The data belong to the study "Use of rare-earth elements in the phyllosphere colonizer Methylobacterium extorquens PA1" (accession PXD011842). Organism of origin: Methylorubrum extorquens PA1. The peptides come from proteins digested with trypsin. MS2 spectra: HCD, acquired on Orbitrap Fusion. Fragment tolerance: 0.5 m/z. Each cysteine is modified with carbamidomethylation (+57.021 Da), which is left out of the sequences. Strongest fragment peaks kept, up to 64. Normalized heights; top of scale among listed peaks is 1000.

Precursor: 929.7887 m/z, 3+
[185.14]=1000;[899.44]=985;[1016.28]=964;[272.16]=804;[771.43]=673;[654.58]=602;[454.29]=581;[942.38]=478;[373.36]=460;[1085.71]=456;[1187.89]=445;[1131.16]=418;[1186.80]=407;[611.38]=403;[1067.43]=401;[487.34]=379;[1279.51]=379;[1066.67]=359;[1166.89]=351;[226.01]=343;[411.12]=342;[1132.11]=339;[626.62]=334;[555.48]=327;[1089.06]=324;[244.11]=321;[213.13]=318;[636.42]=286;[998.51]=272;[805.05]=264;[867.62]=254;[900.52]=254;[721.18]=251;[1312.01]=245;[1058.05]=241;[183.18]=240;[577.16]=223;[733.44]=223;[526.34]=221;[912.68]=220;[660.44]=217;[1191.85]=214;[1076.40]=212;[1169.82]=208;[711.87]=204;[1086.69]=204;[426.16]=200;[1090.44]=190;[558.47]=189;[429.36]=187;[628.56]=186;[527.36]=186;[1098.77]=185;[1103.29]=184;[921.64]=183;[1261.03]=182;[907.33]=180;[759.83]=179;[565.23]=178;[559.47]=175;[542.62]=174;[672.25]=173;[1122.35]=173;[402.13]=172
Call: VIENAETFSTALANSSGDIQAGLHDAR
Probability: 90%
PTMs: none
Formula: C117H187N35O44
Calculated monoisotopic mass: 2786.3471 Da
Precursor mass error: -1.0 ppm
Explained intensity: 30%
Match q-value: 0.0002
Source protein: MCE family protein (KEC54_04460, A0A1P8QK54)
Precursor neutral mass: 2786.344 Da
Residues the ladder does not order: V1-I2, E3-N4, T10-A11, L12-A13, N14-I19, Q20-G22, L23-R27
Assigned peaks:
* 185.14 = a2
* 899.44 = y18^2
* 1016.28 = y20^2
* 942.38 = y19^2
* 1131.16 = y22^2
* 611.38 = y5
* 1066.67 = y21^2
* 1166.89 = y23^2
* 1089.06 = b22^2
* 213.13 = b2
* 867.62 = y8
* 721.18 = y14^2
* 542.62 = y16^3